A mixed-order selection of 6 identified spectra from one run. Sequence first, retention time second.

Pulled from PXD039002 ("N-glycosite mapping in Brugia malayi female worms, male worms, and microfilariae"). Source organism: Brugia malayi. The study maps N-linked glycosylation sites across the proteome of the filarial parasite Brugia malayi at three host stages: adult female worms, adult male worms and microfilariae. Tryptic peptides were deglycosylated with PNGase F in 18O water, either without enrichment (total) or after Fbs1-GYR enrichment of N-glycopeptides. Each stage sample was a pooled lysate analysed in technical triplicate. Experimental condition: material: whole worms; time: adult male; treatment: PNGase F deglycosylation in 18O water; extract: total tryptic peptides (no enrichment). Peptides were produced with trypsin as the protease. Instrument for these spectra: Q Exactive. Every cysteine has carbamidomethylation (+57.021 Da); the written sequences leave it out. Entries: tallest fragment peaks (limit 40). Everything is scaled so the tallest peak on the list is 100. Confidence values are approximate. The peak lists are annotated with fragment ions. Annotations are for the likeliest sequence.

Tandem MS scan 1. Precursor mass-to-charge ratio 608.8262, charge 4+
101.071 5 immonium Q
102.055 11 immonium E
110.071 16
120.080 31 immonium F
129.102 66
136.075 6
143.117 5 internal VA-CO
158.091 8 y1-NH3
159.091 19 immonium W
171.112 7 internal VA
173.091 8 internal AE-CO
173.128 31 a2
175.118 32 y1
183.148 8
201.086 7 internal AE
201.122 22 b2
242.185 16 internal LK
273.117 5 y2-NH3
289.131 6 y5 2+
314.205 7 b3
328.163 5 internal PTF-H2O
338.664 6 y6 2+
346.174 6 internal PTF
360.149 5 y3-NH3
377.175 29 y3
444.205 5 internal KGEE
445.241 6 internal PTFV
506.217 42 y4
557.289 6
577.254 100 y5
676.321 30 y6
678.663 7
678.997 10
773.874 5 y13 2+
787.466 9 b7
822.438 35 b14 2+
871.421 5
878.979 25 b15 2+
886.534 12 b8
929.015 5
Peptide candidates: {"SILKPTFVWQKGEEIVAESDR": 0.99}
Recorded at 163.0 min

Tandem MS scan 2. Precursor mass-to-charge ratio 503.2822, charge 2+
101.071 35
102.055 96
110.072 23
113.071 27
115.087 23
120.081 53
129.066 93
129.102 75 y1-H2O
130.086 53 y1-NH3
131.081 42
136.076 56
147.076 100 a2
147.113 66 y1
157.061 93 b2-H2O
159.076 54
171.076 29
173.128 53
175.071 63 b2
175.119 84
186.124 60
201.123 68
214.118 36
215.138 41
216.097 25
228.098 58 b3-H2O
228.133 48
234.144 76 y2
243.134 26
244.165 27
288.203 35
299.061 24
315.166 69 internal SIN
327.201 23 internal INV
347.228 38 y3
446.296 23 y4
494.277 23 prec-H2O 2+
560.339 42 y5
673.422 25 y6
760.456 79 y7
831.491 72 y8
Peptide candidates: {"SSASINVLSK": 0.99}
Recorded at 115.0 min

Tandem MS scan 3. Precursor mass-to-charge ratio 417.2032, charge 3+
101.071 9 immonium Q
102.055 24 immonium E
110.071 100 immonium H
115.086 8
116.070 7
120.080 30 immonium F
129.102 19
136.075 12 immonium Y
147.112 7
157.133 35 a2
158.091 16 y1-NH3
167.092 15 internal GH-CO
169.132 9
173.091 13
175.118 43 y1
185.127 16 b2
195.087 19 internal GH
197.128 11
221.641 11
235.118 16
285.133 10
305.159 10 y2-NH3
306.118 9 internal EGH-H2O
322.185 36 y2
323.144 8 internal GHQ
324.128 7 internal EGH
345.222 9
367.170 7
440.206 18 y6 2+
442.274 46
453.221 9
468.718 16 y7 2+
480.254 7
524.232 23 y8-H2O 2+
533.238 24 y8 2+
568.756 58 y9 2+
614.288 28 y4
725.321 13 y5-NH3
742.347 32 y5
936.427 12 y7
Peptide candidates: {"LAEGHQYEFR": 0.99}
Recorded at 135.5 min

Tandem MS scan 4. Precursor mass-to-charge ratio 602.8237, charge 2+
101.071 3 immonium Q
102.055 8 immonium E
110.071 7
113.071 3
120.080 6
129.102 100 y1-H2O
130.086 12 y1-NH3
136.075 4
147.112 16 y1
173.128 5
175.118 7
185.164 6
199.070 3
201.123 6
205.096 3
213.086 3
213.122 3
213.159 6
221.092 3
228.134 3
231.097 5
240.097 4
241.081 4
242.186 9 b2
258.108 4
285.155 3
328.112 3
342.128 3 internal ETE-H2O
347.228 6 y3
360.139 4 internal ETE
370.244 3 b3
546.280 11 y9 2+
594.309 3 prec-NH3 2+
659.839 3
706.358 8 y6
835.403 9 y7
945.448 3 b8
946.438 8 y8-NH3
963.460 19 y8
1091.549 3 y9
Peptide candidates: {"IKQETEESIK": 0.99}
Recorded at 122.9 min

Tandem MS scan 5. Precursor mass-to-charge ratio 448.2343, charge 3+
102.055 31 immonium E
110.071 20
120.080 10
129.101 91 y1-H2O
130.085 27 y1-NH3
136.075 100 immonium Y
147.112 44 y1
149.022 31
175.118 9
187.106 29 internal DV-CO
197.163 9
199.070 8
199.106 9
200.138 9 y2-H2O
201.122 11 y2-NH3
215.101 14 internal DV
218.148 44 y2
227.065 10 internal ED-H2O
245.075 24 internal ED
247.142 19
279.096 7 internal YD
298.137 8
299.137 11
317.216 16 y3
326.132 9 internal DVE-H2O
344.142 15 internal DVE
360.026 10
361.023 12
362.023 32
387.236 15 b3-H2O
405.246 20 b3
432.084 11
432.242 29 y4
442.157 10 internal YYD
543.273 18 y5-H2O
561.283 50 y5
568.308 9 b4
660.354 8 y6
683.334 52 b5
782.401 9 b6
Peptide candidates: {"KLYYDVEDVAK": 0.99}
Recorded at 139.8 min

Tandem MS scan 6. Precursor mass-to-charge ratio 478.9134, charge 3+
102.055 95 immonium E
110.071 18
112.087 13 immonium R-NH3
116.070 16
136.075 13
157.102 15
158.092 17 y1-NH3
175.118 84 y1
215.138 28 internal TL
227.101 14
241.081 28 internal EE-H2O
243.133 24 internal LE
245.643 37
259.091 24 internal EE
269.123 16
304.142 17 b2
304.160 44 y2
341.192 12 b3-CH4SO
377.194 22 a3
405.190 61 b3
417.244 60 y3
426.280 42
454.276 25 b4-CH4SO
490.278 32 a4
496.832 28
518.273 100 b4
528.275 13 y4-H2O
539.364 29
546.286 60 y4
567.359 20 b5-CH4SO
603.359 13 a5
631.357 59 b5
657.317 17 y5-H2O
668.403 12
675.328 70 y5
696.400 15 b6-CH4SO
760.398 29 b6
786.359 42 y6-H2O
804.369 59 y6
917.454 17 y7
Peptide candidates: {"RM(+15.99)TLLEEELER": 0.99}
Recorded at 151.4 min